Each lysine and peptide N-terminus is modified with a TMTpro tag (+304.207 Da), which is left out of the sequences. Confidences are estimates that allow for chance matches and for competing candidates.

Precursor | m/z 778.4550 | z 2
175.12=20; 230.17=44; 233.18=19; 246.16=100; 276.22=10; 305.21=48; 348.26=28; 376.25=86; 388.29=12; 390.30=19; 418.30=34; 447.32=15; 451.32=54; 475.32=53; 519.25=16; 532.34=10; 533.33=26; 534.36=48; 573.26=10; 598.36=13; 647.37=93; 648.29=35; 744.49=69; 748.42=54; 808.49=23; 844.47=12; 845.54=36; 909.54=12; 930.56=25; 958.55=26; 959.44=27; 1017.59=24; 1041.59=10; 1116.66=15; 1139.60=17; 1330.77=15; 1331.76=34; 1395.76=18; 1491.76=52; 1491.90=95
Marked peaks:
  305.21 cleaved tag
  348.26 a1
  376.25 b1
  447.32 a2
  451.32 y1
  475.32 b2
  532.34 b3
  534.36 y2-CH4SO
  598.36 y2
  647.37 b4
  744.49 y4-CH4SO
  748.42 b5
  808.49 y4
  845.54 y5-CH4SO
  909.54 y5
  930.56 a7
  958.55 b7
  1017.59 y7-CH4SO
  1041.59 b8-CH4SO
  1116.66 y8-CH4SO
Suggested sequence: AVGDTPIM[+15.9949]K
Confidence in the match: 99%
Next best: none in contention
Calculated mass: 1554.8937 Da; Mass error: +1.1 ppm; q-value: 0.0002; Taxon: Mus musculus; Order taken from the database: P6-I7

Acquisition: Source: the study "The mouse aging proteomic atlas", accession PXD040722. Material from Mus musculus was analysed. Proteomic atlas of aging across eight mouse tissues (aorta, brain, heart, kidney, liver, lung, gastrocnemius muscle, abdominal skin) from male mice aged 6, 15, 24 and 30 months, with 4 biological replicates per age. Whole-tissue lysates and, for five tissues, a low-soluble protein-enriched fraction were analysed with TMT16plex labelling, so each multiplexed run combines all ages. Experimental condition: strain: C57BL/6J; genotype: wild type; mixed in run: ages 6, 15, 24 and 30 months. Proteins were cut into peptides with trypsin. For these measurements the instrument was Orbitrap Fusion Lumos.